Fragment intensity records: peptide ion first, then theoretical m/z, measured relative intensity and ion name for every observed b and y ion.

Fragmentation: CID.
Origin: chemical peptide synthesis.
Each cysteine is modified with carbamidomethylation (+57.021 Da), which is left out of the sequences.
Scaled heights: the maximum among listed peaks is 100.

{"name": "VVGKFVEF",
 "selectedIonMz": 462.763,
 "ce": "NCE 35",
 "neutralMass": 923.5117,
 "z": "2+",
 "mzs": [166.09, 199.14, 295.13, 380.22, 384.26, 413.23, 541.27, 630.40, 726.38, 759.44, 825.45],
 "intensities": [16, 29, 3, 7, 1, 2, 1, 9, 100, 31, 5],
 "ann": ["y1", "b2", "y2", "b7++", "b4", "y7++", "y4", "b6", "y6", "b7", "y7"]}

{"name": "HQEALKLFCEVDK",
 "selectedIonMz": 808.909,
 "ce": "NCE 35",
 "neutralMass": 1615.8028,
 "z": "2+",
 "mzs": [262.14, 266.12, 361.21, 395.17, 455.72, 466.20, 490.25, 579.29, 611.83, 628.81, 650.28, 676.35, 678.34, 707.38, 735.86, 740.38, 797.35, 820.47, 910.43, 967.54, 1038.53, 1127.57, 1151.61, 1222.65, 1256.61, 1351.69, 1355.68, 1470.70, 1479.75],
 "intensities": [5, 15, 11, 11, 2, 13, 7, 36, 5, 13, 24, 4, 18, 16, 100, 49, 40, 5, 51, 16, 27, 4, 22, 27, 7, 44, 9, 4, 5],
 "ann": ["y2", "b2", "y3", "b3", "y7++", "b4", "y4", "b5", "y10++", "b10++", "y5", "y11++", "b11++", "b6", "b12++", "y12++", "y6", "b7", "y7", "b8", "y8", "b9", "y9", "y10", "b10", "y11", "b11", "b12", "y12"]}

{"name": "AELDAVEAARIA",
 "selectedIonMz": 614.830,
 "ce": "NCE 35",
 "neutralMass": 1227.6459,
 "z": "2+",
 "mzs": [201.09, 203.14, 314.17, 359.24, 429.20, 430.28, 458.25, 500.24, 501.31, 513.76, 570.31, 579.31, 599.30, 630.36, 728.35, 729.43, 799.38, 800.46, 870.42, 915.49, 1026.52, 1028.57],
 "intensities": [3, 5, 2, 18, 4, 12, 2, 9, 14, 100, 28, 6, 20, 25, 11, 16, 10, 10, 15, 6, 34, 4],
 "ann": ["b2", "y2", "b3", "y3", "b4", "y4", "y9++", "b5", "y5", "b10++", "b11++", "y11++", "b6", "y6", "b7", "y7", "b8", "y8", "b9", "y9", "b10", "y10"]}

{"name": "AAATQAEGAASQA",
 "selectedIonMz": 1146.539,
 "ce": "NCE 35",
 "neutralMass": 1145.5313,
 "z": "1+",
 "mzs": [504.24, 514.26, 633.28, 643.30, 700.33, 704.32, 771.36, 832.38, 842.40, 929.43, 933.43, 1004.46, 1057.49],
 "intensities": [4, 3, 9, 15, 16, 11, 54, 6, 78, 36, 10, 9, 100],
 "ann": ["y6", "b6", "y7", "b7", "b8", "y8", "b9", "y9", "b10", "b11", "y10", "y11", "b12"]}

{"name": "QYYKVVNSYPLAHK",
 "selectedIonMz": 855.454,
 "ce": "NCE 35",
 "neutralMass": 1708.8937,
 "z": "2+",
 "mzs": [284.17, 292.13, 355.21, 408.22, 455.19, 468.29, 564.31, 565.35, 573.28, 583.29, 621.81, 628.36, 678.35, 682.36, 709.89, 728.41, 781.42, 782.40, 791.42, 815.44, 895.47, 929.48, 982.50, 1028.55, 1127.62, 1145.56, 1255.72, 1355.70, 1418.78, 1426.74, 1563.80],
 "intensities": [11, 9, 12, 1, 18, 8, 5, 81, 2, 5, 5, 11, 1, 14, 52, 36, 39, 100, 51, 46, 5, 83, 6, 88, 73, 24, 20, 5, 9, 10, 8],
 "ann": ["y2", "b2", "y3", "y7++", "b3", "y4", "y10++", "y5", "b9++", "b4", "b10++", "y11++", "b11++", "b5", "y12++", "y6", "b6", "b13++", "y13++", "y7", "b7", "y8", "b8", "y9", "y10", "b9", "y11", "b11", "y12", "b12", "b13"]}

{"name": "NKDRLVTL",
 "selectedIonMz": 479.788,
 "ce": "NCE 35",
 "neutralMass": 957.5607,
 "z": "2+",
 "mzs": [233.15, 243.15, 314.18, 332.22, 358.17, 358.72, 363.72, 414.24, 422.77, 514.27, 601.40, 627.36, 716.43, 726.43, 827.47],
 "intensities": [55, 9, 7, 4, 18, 2, 34, 82, 79, 4, 30, 11, 71, 100, 7],
 "ann": ["y2", "b2", "b5++", "y3", "b3", "y6++", "b6++", "b7++", "y7++", "b4", "y5", "b5", "y6", "b6", "b7"]}

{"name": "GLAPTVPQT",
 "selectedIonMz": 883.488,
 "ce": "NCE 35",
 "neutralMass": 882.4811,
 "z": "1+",
 "mzs": [345.18, 440.25, 444.25, 539.32, 636.37, 642.35, 713.38, 764.43],
 "intensities": [54, 2, 2, 100, 1, 54, 15, 9],
 "ann": ["y3", "b5", "y4", "b6", "b7", "y6", "y7", "b8"]}

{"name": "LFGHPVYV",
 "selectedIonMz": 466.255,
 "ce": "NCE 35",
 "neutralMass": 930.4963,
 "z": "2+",
 "mzs": [261.16, 276.65, 281.15, 326.18, 380.22, 407.72, 409.71, 455.24, 477.27, 552.29, 614.33, 651.36, 671.35, 814.42, 818.42],
 "intensities": [25, 2, 65, 2, 1, 94, 7, 30, 26, 1, 1, 85, 100, 87, 18],
 "ann": ["b2", "b5++", "y2", "b6++", "y3", "b7++", "y7++", "b4", "y4", "b5", "y5", "b6", "y6", "b7", "y7"]}

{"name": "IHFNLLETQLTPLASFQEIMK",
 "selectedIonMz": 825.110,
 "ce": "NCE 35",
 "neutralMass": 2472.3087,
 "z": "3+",
 "mzs": [251.15, 278.15, 391.24, 398.22, 477.24, 484.76, 512.26, 520.28, 548.79, 582.31, 605.33, 625.35, 632.83, 648.34, 655.86, 689.38, 704.39, 738.43, 753.41, 760.93, 795.41, 796.45, 803.93, 839.96, 867.47, 868.45, 882.44, 913.50, 924.99, 953.48, 968.52, 977.53, 981.53, 1042.05, 1066.56, 1096.58, 1098.59, 1112.09, 1163.61, 1164.11, 1180.62, 1209.66, 1264.66, 1310.71, 1377.74],
 "intensities": [1, 2, 2, 2, 1, 2, 2, 5, 4, 65, 16, 4, 21, 12, 39, 6, 5, 7, 3, 8, 12, 35, 6, 2, 6, 4, 26, 6, 1, 19, 6, 5, 1, 4, 6, 7, 17, 2, 100, 45, 2, 8, 12, 23, 2],
 "ann": ["b2", "y2", "y3", "b3", "y8++", "b8++", "b4", "y4", "b9++", "y10++", "b10++", "b5", "y11++", "y5", "b11++", "y12++", "b12++", "b6", "y13++", "b13++", "y6", "b14++", "y14++", "b15++", "b7", "y15++", "y7", "b16++", "y16++", "y8", "b8", "b17++", "y17++", "b18++", "y9", "b9", "b19++", "y19++", "y10", "b20++", "y20++", "b10", "y11", "b11", "y12"]}

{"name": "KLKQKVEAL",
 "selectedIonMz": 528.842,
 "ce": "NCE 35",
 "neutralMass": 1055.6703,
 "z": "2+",
 "mzs": [203.14, 242.19, 313.72, 332.18, 363.26, 370.28, 408.25, 427.78, 431.25, 463.30, 464.79, 498.34, 559.34, 626.43, 687.40, 725.50, 815.50, 854.55, 925.58, 928.58],
 "intensities": [6, 8, 4, 2, 3, 8, 7, 29, 1, 100, 13, 3, 8, 9, 12, 14, 31, 10, 1, 20],
 "ann": ["y2", "b2", "b5++", "y3", "b6++", "b3", "y7++", "b7++", "y4", "b8++", "y8++", "b4", "y5", "b5", "y6", "b6", "y7", "b7", "b8", "y8"]}

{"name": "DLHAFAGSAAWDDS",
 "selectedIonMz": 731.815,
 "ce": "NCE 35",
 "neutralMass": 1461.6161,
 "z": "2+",
 "mzs": [366.18, 400.19, 437.21, 564.27, 584.28, 593.22, 617.76, 621.78, 655.32, 664.26, 674.30, 679.29, 712.34, 751.29, 799.37, 808.31, 870.41, 879.35, 1026.42, 1097.45, 1234.51],
 "intensities": [6, 10, 16, 3, 77, 100, 10, 6, 94, 77, 23, 61, 32, 10, 68, 55, 84, 68, 10, 6, 6],
 "ann": ["b3", "b8++", "b4", "b11++", "b5", "y5", "y12++", "b12++", "b6", "y6", "y13++", "b13++", "b7", "y7", "b8", "y8", "b9", "y9", "y10", "y11", "y12"]}

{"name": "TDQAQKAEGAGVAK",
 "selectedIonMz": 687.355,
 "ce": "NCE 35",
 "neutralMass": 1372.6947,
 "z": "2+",
 "mzs": [217.08, 218.15, 317.22, 345.14, 372.19, 374.24, 416.18, 445.28, 465.22, 479.77, 500.74, 502.30, 515.29, 529.25, 544.24, 579.32, 614.30, 631.34, 636.83, 672.33, 702.38, 743.37, 830.47, 872.41, 929.43, 958.53, 1000.47, 1029.57, 1057.49, 1156.56, 1157.63, 1227.60],
 "intensities": [4, 16, 6, 14, 2, 16, 21, 10, 3, 3, 2, 54, 3, 4, 24, 100, 7, 28, 18, 17, 66, 15, 42, 29, 5, 27, 6, 31, 17, 21, 15, 12],
 "ann": ["b2", "y2", "y3", "b3", "b7++", "y4", "b4", "y5", "b9++", "y10++", "b10++", "y6", "y11++", "b11++", "b5", "y12++", "b13++", "y7", "y13++", "b6", "y8", "b7", "y9", "b8", "b9", "y10", "b10", "y11", "b11", "b12", "y12", "b13"]}